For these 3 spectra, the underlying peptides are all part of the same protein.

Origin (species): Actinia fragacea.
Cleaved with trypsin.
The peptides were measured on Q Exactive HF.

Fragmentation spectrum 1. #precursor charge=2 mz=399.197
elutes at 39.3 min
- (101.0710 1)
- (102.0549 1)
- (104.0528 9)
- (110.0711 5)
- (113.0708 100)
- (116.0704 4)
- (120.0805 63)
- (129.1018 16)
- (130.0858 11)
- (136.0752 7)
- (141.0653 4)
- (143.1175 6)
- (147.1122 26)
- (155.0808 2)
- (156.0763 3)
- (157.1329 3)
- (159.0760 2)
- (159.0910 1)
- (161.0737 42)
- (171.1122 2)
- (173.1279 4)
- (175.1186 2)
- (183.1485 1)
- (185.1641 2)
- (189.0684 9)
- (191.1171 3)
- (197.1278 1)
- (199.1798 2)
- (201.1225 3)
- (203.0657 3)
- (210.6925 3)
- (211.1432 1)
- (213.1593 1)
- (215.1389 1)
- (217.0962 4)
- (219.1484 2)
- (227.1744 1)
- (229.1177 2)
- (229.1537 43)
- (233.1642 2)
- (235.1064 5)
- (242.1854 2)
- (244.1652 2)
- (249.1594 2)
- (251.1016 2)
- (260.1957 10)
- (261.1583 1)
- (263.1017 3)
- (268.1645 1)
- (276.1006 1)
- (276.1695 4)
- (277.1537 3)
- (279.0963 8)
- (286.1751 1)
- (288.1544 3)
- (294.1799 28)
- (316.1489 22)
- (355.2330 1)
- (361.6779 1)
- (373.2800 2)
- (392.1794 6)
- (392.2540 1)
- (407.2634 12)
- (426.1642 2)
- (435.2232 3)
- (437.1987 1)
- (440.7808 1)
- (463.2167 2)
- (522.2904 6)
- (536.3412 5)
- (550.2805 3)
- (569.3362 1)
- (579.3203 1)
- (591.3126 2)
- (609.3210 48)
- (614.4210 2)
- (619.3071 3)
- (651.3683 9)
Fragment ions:
104.0528 imm. M
120.0805 imm. F
129.1018 y1-H2O
130.0858 y1-NH3
147.1122 y1
161.0737 a2
189.0684 b2
201.1225 internal DL-CO
203.0657 internal SD
229.1177 internal DL
233.1642 internal LF-CO
261.1583 internal LF
276.1006 b3
276.1695 y2-H2O
277.1537 y2-NH3
294.1799 y2
316.1489 internal SDL
361.6779 y6-H2O++
407.2634 y3
463.2167 internal SDLF
522.2904 y4
591.3126 y5-H2O
609.3210 y5
Interpretation: GMSDLFK
Confidence: almost certain

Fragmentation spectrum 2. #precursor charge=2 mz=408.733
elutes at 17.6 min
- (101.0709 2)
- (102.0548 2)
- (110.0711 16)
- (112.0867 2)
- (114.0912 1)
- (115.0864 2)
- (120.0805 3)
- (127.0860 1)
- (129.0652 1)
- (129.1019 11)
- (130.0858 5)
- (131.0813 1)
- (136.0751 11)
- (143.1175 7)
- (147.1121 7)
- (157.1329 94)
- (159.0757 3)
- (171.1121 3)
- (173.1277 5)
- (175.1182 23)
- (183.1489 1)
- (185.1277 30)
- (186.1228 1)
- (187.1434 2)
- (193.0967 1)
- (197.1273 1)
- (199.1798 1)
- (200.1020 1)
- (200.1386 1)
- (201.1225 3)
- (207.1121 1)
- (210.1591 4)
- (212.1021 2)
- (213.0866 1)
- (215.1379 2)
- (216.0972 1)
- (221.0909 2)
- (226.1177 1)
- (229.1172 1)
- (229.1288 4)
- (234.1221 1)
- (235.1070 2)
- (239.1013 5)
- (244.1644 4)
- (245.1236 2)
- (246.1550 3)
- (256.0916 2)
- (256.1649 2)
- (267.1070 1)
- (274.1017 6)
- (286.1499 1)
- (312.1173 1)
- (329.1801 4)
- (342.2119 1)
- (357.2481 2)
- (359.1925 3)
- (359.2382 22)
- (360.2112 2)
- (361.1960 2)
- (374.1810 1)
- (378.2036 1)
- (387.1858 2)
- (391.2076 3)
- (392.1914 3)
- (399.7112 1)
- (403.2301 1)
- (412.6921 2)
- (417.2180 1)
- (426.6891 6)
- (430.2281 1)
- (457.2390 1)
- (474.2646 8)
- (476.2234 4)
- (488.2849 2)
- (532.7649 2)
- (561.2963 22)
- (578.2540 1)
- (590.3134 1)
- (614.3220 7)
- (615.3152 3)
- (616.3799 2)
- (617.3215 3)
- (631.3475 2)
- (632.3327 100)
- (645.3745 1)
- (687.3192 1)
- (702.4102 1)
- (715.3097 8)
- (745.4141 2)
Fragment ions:
112.0867 imm. R-NH3
131.0813 internal AS-CO
157.1329 a2
159.0757 internal AS
175.1182 y1
185.1277 b2
201.1225 internal DI-CO
229.1172 internal DI
229.1288 y2-NH3
246.1550 y2
256.0916 internal ASD-H2O
256.1649 b3
274.1017 internal ASD
342.2119 y3-NH3
359.2382 y3
387.1858 internal IASD
457.2390 y4-NH3
474.2646 y4
561.2963 y5
614.3220 y6-H2O
632.3327 y6
745.4141 y7
Interpretation: AIASDIAR
Confidence: almost certain

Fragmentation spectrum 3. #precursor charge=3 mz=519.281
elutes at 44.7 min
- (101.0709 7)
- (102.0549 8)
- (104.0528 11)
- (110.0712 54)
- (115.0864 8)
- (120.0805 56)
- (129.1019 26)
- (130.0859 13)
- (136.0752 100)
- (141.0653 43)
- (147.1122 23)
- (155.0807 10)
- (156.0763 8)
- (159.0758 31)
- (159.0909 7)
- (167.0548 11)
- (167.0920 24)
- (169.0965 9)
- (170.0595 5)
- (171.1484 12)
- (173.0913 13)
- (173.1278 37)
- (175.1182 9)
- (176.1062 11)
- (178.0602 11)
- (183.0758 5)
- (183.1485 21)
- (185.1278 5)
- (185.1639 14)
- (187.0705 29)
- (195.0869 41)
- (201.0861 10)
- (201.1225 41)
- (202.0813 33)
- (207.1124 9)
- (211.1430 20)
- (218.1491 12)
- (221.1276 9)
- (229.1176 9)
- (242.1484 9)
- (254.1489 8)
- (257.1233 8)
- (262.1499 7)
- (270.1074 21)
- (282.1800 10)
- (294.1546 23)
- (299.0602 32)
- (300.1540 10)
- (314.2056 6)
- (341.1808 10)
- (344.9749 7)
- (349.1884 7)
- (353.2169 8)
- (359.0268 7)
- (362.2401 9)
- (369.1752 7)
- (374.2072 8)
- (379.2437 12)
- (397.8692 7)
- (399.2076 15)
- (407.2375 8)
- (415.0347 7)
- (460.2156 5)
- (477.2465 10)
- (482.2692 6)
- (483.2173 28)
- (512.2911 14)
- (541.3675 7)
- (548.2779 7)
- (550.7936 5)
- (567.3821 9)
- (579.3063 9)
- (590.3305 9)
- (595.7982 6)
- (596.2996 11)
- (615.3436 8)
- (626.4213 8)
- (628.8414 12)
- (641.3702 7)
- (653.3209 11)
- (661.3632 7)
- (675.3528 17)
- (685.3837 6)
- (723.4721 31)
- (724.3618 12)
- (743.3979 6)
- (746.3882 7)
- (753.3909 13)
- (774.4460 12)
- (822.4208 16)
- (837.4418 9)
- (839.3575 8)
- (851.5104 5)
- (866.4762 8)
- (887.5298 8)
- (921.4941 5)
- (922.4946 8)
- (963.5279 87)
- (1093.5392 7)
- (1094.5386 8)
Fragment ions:
101.0709 imm. Q
104.0528 imm. M
110.0712 imm. H
129.1019 y1-H2O
130.0859 y1-NH3
136.0752 imm. Y
147.1122 y1
159.0758 a2
187.0705 b2
201.1225 y2-NH3
218.1491 y2
294.1546 internal VGH
300.1540 b3
349.1884 y3
374.2072 internal PLY
407.2375 internal LVGH
460.2156 y4-NH3
477.2465 y4
482.2692 y8++
550.7936 y9++
579.3063 y10++
590.3305 y5
615.3436 internal PLYIQ
628.8414 y11++
685.3837 y12++
746.3882 internal PLYIQM
753.3909 y6
866.4762 y7
963.5279 y8
Interpretation: ADLVGHPLYIQMAK
Confidence: almost certain

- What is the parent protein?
  Guanylate cyclase (LOC116296150, A0A6P8HXB2, Actinia tenebrosa).

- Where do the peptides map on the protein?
  GMSDLFK (167-173), AIASDIAR (627-634), ADLVGHPLYIQMAK (759-772).

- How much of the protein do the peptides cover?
  They cover 3% of the protein, 29 of its 1067 residues.